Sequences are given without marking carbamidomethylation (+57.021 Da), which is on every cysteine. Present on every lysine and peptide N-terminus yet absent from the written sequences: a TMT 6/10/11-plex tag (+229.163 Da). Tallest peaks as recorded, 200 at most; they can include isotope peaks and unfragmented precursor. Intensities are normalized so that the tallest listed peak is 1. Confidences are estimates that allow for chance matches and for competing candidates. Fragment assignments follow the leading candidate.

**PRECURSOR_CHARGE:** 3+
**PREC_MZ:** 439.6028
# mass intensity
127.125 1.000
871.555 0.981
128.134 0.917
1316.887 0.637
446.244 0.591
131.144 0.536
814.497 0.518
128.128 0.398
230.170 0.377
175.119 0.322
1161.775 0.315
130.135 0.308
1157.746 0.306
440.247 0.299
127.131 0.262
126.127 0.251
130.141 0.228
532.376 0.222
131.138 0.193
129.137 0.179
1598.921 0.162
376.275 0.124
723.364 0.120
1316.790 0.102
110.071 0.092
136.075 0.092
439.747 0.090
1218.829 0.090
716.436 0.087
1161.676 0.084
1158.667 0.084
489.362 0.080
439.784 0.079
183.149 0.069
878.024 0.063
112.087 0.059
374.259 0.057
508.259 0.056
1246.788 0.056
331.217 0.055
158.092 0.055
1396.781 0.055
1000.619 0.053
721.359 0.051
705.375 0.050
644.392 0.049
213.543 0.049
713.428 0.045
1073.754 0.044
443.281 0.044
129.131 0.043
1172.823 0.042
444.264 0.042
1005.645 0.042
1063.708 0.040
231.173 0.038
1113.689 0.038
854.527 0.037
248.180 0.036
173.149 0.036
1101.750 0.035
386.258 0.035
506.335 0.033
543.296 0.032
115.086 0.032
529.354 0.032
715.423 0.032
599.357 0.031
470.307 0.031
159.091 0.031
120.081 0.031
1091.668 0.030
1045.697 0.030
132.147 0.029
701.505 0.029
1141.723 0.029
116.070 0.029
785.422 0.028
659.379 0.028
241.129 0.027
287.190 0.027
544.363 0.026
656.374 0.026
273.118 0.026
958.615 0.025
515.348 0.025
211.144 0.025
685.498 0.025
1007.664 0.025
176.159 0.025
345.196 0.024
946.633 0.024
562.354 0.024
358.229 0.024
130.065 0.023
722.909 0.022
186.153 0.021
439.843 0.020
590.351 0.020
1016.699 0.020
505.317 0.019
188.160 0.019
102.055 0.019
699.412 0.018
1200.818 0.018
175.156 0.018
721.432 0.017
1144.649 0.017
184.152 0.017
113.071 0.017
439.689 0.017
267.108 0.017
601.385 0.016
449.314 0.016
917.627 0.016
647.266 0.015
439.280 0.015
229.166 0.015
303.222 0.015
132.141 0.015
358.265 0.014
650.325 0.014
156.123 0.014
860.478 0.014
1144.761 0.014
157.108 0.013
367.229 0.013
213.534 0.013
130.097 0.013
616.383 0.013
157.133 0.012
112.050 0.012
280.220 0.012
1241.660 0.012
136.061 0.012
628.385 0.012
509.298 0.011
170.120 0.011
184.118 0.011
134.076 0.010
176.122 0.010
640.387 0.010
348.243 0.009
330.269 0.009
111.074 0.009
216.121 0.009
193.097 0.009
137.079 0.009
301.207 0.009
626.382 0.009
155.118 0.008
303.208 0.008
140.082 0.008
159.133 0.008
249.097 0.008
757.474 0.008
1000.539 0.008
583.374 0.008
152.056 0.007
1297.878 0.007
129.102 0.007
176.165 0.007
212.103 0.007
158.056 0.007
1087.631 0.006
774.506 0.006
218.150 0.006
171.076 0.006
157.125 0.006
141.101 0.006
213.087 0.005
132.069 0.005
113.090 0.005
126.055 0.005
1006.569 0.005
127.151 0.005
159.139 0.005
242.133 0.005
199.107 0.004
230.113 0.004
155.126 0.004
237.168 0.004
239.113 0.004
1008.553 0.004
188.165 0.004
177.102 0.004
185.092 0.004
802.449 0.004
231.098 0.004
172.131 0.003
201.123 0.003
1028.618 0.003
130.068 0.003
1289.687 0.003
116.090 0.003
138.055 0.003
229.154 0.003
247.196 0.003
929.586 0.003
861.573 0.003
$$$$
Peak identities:
- 127.125: tag reporter
- 871.555: y5
- 128.134: tag reporter
- 446.244: b2
- 131.144: tag reporter
- 128.128: tag reporter
- 230.170: cleaved tag
- 175.119: y1
- 130.135: tag reporter
- 127.131: tag reporter
- 126.127: tag reporter
- 130.141: tag reporter
- 532.376: y2
- 131.138: tag reporter
- 129.137: tag reporter
- 1316.790: p
- 112.087: imm R-NH3
- 331.217: b1
- 158.092: y1-NH3
- 644.392: y3-NH3
- 129.131: tag reporter
- 231.173: cleaved tag 13C
- 854.527: y5-NH3
- 543.296: b3
- 132.147: tag reporter 13C
- 785.422: b5
- 656.374: b4
- 515.348: y2-NH3
- 102.055: imm E
- 303.222: a1
- 132.141: tag reporter 13C
- 157.108: y1-H2O
- 628.385: a4
- 176.122: y1 13C
- 757.474: y4-NH3
- 774.506: y4
- 113.090: imm R-NH3 13C
Top hit: TDPLEKR (prob. 99%)
Modified residues: only the fixed ones
Mass error: +0.0 ppm
Protein match: Zinc finger protein ubi-d4 (DPF2, Q92785)
Position in protein: 125-131

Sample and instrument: Taxonomy: Homo sapiens. Conditions of this sample: material: esophageal biopsy; multiplexed: Barrett's esophagus, paired adjacent normal and non-Barrett's control biopsies. Protease for the digest: trypsin. Instrument = Q Exactive HF-X. The software merged each recognised isotope cluster into one peak at charge 1.